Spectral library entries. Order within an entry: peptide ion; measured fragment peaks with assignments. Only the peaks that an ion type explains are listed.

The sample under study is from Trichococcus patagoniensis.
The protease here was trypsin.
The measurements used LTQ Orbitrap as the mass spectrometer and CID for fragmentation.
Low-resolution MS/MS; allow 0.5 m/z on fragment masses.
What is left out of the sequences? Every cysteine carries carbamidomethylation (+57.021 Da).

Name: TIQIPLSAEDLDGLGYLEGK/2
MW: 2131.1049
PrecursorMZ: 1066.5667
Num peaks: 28
332.94 4 y3
342.81 5 b3
446.03 3 y4
455.88 10 b4
553.28 2 b5
666.23 17 b6 or y6
824.14 4 b8
836.19 8 y8
837.11 3 y8 13C
838.87 14 y16(2+)
895.53 3 y17(2+)
959.25 18 y18(2+)
1179.34 12 y11
1296.55 13 b12
1297.50 6 b12 13C
1308.40 9 y12
1309.21 6 y12 13C
1379.40 16 y13
1380.40 8 y13 13C
1466.32 33 y14
1467.34 6 y14 13C
1676.60 100 y16
1677.57 50 y16 13C
1686.67 15 b16
1781.62 5 b17-H2O
1789.65 11 y17
1928.66 10 b18
1929.70 4 b18 13C
Chance of being right: 99%

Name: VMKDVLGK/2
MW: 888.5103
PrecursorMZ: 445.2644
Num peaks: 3
436.05 60 precursor-H2O(2+)
659.35 100 y6
790.45 8 y7
Chance of being right: 95%

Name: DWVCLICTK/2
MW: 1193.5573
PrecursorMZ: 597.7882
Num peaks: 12
302.04 39 b2
401.00 59 b3
408.03 59 y3
447.27 23 y7(2+)
521.10 60 y4
521.92 12 y4 13C
588.96 41 precursor-H2O(2+)
634.26 31 y5
794.26 100 y6
875.29 24 y7-H2O
893.33 71 y7
947.21 30 b7
Chance of being right: 99%

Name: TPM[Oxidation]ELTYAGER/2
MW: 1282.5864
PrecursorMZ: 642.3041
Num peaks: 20
361.12 19 y3
414.10 5 y4-H2O
432.07 40 y4
475.07 20 b4
534.05 16 y9-H2O(2+)
543.20 79 y9(2+)
560.15 15 a5
570.14 15 b5-H2O
588.05 30 b5
591.64 83 y10(2+)
595.42 59 y5
633.32 64 precursor-H2O(2+)
671.05 17 b6-H2O
689.18 29 b6
696.23 100 y6
809.32 57 y7
852.30 10 b7
905.23 12 b8-H2O
1085.26 63 y9
1086.07 5 y9 13C
Chance of being right: 99%

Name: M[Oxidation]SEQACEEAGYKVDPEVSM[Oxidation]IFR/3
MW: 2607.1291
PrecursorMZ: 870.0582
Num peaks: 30
364.01 7 b3
491.93 5 b4
497.94 16 y8(2+)
563.10 13 b5
669.13 45 y5
670.09 7 y5 13C
750.79 11 y12(2+) or b13(2+)
768.34 6 y6
779.03 21 y13(2+)
798.80 6 b14-H2O(2+)
808.03 48 b14(2+)
814.67 21 y14(2+)
943.84 8 y16(2+)
994.34 96 y8
995.33 36 y8 13C
1014.96 15 y17-NH3(2+) or y17-H2O(2+)
1023.82 75 y17(2+)
1059.37 100 y18(2+)
1109.24 48 b10 or y9
1123.16 56 y19(2+)
1178.78 12 y20-H2O(2+) or y20-NH3(2+)
1187.76 38 y20(2+)
1208.38 12 y10
1217.56 10 b21(2+)
1231.15 22 y21(2+)
1254.34 7 b11-H2O
1255.15 6 b11-H2O 13C
1272.14 20 b11
1273.15 12 b11 13C
1614.59 9 b14
Chance of being right: 99%